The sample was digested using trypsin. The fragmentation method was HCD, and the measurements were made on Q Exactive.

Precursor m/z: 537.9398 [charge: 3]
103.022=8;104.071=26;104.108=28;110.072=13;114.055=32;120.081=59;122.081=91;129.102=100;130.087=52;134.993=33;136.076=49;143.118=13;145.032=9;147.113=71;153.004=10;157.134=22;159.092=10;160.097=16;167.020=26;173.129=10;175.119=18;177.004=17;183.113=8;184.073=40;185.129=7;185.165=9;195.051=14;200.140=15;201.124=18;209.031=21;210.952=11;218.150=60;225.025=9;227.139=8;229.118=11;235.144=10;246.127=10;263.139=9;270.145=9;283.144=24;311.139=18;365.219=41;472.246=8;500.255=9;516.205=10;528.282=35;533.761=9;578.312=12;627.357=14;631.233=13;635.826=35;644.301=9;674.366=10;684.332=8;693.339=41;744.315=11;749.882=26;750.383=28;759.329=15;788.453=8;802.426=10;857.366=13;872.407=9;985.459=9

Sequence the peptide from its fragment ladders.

Precursor m/z 537.9398 at 3+ works out to 1610.798 Da neutral mass.

With water plus a proton (19.018) as the starting point, the y ladder from the C-terminus reads:
y1 147.113: +128.095 = K
y2 218.150: +71.037 = A
y3 365.219: +147.069 = F
y4 528.282: +163.063 = Y
y5 627.357: +99.075 = V
Intact peptide (MH+) less the final y ion: 984.45 = an open gap

Stepping through the b ions from the N-terminus, beginning from a proton (1.007):
b1 114.055: +113.048 = A with the terminal +42.01
b2 227.139: +113.084 = L/I
b 857.366: +630.227 = an open gap
b 985.459: +128.093 = K

Putting the steps together: [Acetyl]-AL<630.227>KVYFAK. This is not a full sequence. Read L as L or I.

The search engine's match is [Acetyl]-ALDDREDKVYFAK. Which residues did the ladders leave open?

630.227 Da is DDRED, whose residues add up to 630.225.
Calculated mass 1610.794 Da; observed 1610.798 Da.

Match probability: 0.99
Labelled peaks: {"147.113": "y1 +K", "218.150": "y2 +A", "365.219": "y3 +F", "183.113": "y3²⁺", "528.282": "y4 +Y", "627.357": "y5 +V", "578.312": "y9²⁺", "635.826": "y10²⁺ +D", "693.339": "y11²⁺ +D", "749.882": "y12²⁺ +L", "500.255": "y12³⁺", "114.055": "b1 +[Acetyl]-A", "227.139": "b2 +L", "857.366": "b7", "985.459": "b8 +K", "129.102": "y1-H2O", "130.087": "y1-NH3", "200.140": "y2-H2O", "201.124": "y2-NH3", "684.332": "y11-H2O²⁺", "533.761": "b9-H2O²⁺", "229.118": "internal-LD", "235.144": "internal-VY-CO", "263.139": "internal-VY", "283.144": "internal-YF-CO", "311.139": "internal-YF", "516.205": "internal-DDRE", "120.081": "imm. F", "136.076": "imm. Y", "750.383": "y12²⁺ M+1"}